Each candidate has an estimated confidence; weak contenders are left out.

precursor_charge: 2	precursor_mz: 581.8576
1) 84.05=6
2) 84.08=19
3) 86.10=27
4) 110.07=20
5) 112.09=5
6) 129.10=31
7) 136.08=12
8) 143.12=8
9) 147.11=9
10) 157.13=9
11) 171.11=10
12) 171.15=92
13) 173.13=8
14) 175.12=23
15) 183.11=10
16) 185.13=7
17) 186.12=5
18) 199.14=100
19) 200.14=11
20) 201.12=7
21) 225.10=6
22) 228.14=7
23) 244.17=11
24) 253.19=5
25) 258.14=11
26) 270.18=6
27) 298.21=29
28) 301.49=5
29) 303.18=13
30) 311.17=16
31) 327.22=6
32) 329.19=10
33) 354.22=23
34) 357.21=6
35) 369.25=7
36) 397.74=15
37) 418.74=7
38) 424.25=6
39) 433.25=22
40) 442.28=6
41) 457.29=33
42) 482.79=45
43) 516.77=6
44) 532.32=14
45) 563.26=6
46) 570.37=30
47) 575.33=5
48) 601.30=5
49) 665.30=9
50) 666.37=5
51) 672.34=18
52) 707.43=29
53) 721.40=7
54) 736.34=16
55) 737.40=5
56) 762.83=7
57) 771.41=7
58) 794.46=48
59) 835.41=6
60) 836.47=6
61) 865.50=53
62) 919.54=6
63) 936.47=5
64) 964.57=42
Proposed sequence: VVVASHLGRPK
Reliability: 99%
Other contenders: n/a
Calculated monoisotopic mass: 1161.6982 Da; Error: +2.1 ppm; Share of listed intensity explained: 74%; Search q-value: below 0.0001; Protein: Phosphoglycerate kinase (pgk, A0ABY6I3F0); Protein positions: 55-65; Organism: Streptomyces peucetius; Measured neutral mass: 1161.701 Da
Interpreted peaks:
1) 84.05=6 (?)
2) 84.08=19 (imm K-NH3)
3) 86.10=27 (imm L/I)
4) 110.07=20 (imm H)
5) 112.09=5 (imm R-NH3)
6) 129.10=31 (y_1-H2O)
7) 136.08=12 (?)
8) 143.12=8 (int. VA-CO)
9) 147.11=9 (y_1)
10) 157.13=9 (?)
11) 171.11=10 (int. VA)
12) 171.15=92 (a_2)
13) 173.13=8 (?)
14) 175.12=23 (?)
15) 183.11=10 (?)
16) 185.13=7 (?)
17) 186.12=5 (?)
18) 199.14=100 (b_2)
19) 200.14=11 (?)
20) 201.12=7 (?)
21) 225.10=6 (int. SH)
22) 228.14=7 (?)
23) 244.17=11 (y_2)
24) 253.19=5 (?)
25) 258.14=11 (int. VAS)
26) 270.18=6 (int. VVA)
27) 298.21=29 (b_3)
28) 301.49=5 (?)
29) 303.18=13 (?)
30) 311.17=16 (?)
31) 327.22=6 (int. LGR)
32) 329.19=10 (?)
33) 354.22=23 (y_6++)
34) 357.21=6 (int. VVAS)
35) 369.25=7 (b_4)
36) 397.74=15 (y_7++)
37) 418.74=7 (?)
38) 424.25=6 (y_8-H2O++)
39) 433.25=22 (y_8++)
40) 442.28=6 (?)
41) 457.29=33 (y_4)
42) 482.79=45 (y_9++)
43) 516.77=6 (?)
44) 532.32=14 (y_10++)
45) 563.26=6 (?)
46) 570.37=30 (y_5)
47) 575.33=5 (b_6-H2O)
48) 601.30=5 (?)
49) 665.30=9 (?)
50) 666.37=5 (?)
51) 672.34=18 (?)
52) 707.43=29 (y_6)
53) 721.40=7 (?)
54) 736.34=16 (?)
55) 737.40=5 (?)
56) 762.83=7 (?)
57) 771.41=7 (?)
58) 794.46=48 (y_7)
59) 835.41=6 (?)
60) 836.47=6 (?)
61) 865.50=53 (y_8)
62) 919.54=6 (b_9)
63) 936.47=5 (?)
64) 964.57=42 (y_9)

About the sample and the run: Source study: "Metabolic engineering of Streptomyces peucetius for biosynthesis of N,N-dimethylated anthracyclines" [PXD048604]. Sample: Streptomyces peucetius subsp. caesius. Peptides were generated by digestion with trypsin. Precursors were fragmented using HCD; instrument: Q Exactive HF.